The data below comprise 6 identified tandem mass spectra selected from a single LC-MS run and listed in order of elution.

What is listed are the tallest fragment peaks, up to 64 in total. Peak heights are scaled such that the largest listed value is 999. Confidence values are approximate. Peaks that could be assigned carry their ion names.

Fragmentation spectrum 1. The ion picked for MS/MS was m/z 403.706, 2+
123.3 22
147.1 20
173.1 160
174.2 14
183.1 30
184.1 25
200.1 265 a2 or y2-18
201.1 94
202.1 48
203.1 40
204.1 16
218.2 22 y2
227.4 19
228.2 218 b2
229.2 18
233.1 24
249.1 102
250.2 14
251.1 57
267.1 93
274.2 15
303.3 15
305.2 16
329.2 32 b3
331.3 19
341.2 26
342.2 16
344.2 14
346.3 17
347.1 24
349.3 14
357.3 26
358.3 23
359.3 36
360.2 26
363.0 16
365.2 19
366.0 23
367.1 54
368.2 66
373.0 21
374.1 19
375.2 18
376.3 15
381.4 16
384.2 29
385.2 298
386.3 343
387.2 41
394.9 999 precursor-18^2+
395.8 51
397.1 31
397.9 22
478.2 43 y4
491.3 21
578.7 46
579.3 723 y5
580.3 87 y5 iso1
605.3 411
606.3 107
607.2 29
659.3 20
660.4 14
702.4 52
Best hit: NLTEMAK 0.90
Modified residues: none
Bonds covered: 3 of 6
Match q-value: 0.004
Protein's organism: Borreliella burgdorferi

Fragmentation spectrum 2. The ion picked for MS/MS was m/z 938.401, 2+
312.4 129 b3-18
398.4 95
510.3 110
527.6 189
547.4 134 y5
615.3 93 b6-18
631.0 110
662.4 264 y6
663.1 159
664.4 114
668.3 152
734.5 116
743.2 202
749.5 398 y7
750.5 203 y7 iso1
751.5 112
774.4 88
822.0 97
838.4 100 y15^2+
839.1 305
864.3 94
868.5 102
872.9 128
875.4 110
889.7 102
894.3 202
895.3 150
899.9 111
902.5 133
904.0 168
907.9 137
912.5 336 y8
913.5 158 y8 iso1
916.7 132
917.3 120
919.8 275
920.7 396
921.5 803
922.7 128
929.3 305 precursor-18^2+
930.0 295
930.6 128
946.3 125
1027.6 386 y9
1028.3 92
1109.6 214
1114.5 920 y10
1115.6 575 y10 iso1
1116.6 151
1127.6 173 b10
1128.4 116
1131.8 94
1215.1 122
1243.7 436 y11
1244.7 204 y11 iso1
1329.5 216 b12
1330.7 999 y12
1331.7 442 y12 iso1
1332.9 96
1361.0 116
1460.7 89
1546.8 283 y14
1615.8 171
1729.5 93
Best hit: ISESESESDYSDSAEIK 0.99
Modified residues: none
Bonds covered: 10 of 16
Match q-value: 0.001
Protein's organism: Borreliella burgdorferi

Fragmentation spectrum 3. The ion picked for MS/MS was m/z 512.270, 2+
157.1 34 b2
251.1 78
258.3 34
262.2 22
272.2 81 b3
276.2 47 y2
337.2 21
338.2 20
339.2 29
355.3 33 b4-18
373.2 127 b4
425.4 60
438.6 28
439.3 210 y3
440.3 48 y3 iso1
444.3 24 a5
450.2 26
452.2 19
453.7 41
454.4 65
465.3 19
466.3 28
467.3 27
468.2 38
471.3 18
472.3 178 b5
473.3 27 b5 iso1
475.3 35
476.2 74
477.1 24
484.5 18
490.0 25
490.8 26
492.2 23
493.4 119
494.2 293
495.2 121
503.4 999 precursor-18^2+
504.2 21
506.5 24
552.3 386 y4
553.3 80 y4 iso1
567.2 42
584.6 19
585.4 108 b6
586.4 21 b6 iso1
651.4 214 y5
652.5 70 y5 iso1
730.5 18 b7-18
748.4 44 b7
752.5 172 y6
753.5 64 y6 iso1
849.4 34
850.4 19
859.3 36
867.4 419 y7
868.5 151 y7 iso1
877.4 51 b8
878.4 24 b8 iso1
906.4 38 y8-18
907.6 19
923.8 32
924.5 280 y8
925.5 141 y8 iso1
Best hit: VGDTVLYEK 0.99
Modified residues: none
Bonds covered: 8 of 8
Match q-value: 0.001
Protein's organism: Borreliella burgdorferi

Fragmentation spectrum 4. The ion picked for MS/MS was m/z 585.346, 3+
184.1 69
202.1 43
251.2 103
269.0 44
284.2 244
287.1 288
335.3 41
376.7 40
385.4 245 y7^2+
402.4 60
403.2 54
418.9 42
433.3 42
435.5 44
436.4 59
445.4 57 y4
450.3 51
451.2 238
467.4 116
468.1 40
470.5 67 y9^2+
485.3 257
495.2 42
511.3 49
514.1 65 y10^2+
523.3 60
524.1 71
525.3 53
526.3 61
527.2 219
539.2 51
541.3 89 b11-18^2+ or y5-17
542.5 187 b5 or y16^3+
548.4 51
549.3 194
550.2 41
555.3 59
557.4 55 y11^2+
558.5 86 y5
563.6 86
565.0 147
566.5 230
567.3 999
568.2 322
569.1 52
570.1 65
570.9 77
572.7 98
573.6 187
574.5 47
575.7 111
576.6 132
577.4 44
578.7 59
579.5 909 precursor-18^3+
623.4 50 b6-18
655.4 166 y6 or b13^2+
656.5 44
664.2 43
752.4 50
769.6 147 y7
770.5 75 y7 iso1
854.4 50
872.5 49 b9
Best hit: EGLKNVSSGINPIGIKK 0.99
Modified residues: none
Bonds covered: 7 of 16
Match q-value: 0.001
Protein's organism: Borreliella burgdorferi

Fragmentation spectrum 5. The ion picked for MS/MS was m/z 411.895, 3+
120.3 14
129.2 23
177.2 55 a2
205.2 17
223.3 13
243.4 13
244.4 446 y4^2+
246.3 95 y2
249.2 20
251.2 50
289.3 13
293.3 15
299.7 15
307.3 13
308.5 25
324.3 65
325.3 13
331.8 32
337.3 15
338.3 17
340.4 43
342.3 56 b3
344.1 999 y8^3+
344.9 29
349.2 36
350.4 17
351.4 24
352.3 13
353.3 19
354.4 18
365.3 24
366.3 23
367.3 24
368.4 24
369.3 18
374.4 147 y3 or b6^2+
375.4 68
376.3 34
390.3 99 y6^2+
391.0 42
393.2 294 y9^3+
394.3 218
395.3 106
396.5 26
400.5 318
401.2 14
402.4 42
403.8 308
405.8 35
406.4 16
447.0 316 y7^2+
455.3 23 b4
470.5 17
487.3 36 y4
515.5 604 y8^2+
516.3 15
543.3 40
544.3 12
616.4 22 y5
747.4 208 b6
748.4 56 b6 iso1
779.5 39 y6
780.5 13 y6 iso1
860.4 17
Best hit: GFHIYEIKAR 0.99
Modified residues: none
Bonds covered: 7 of 9
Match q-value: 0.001
Protein's organism: Borreliella burgdorferi

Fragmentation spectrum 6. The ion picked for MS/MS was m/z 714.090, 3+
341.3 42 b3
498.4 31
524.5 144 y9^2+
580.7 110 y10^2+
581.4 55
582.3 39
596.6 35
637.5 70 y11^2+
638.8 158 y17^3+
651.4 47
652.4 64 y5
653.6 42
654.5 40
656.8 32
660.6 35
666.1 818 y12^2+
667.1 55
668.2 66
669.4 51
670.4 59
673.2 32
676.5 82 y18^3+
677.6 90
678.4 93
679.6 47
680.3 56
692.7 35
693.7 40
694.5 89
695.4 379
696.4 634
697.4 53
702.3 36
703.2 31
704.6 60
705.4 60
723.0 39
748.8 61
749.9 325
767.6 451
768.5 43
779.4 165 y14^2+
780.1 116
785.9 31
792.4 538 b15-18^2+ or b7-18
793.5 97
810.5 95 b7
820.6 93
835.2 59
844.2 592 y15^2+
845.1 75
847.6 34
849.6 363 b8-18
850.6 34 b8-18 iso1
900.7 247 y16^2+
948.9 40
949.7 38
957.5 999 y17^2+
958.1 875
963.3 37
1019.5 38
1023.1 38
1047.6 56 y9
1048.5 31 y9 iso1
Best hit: LINIENIGIIPNLAIHLNR 0.99
Modified residues: none
Bonds covered: 10 of 18
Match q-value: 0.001
Protein's organism: Borreliella burgdorferi

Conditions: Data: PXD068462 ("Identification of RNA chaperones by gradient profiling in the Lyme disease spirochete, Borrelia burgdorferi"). Organism(s): Borreliella burgdorferi. Gradient profiling of Borrelia burgdorferi lysate on a glycerol gradient to find RNA-binding proteins that co-sediment with small RNAs and nascent mRNAs. Proteins in each gradient fraction of one lysate were identified by label-free LC-MS/MS; candidate proteins were then tested for RNA chaperone activity in vitro. Protein cleavage by trypsin. Peptides were fragmented with CID and the spectra were recorded on LTQ Orbitrap Velos. Expect fragment mass errors of up to 0.5 m/z.